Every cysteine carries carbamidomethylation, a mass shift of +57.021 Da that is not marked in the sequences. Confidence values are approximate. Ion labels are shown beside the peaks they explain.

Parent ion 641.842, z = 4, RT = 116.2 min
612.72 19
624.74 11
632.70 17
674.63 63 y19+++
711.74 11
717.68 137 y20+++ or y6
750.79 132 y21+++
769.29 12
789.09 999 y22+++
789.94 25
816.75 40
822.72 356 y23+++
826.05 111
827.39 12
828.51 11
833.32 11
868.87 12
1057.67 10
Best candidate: VTDVEGEVAKFNSAIEASKVELTK (confidence 0.90)
PTMs: none; From protein: Phosphoenolpyruvate-protein phosphotransferase (ptsI, P51183); Taxon: Staphylococcus aureus

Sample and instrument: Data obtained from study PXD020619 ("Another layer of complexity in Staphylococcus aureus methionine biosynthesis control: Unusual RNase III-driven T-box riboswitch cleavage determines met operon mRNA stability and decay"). This sample is of Staphylococcus aureus subsp. aureus str. Newman origin. The digestion used trypsin. Fragmented by CID. MS2 resolution: low (0.5 m/z tolerance).